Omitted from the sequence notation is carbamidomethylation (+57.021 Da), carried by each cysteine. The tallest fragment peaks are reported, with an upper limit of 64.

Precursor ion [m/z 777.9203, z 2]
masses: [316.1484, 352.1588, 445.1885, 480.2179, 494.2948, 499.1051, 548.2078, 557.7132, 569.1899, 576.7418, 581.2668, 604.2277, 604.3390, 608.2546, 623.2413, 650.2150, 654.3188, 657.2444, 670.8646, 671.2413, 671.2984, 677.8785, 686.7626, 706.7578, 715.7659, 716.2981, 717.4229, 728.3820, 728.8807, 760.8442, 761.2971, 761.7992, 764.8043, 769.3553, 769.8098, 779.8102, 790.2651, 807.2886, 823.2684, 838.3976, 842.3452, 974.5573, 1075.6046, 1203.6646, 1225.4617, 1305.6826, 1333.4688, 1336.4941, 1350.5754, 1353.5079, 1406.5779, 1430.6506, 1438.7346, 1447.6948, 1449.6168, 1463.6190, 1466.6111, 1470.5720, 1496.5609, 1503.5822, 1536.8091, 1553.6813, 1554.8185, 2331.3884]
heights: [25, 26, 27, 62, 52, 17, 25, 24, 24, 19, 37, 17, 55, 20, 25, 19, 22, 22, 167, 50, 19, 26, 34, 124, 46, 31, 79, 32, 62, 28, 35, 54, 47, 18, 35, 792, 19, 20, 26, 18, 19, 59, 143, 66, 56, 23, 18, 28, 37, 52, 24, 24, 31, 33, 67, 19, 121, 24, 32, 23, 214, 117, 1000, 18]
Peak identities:
b3	352.1588
b4	480.2179
b5	581.2668
y5	604.3390
y12^2	670.8646
y6	717.4229
y13^2	728.3820
b8	838.3976
y9	974.5573
y10	1075.6046
y11	1203.6646
y13-17	1438.7346
p	1554.8185
Candidate: VDHQTGSLIITNTR (fairly high)
Modifications: none | Formula: C65H111N21O23 | Monoisotopic mass: 1553.8162 Da | Precursor error: +6.3 ppm | Bonds covered: 7 of 13 | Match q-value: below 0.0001 | Neutral mass: 1553.826 Da

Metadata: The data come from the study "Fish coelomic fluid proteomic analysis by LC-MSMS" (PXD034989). Cleaved with trypsin. Instrument of acquisition: timsTOF Pro.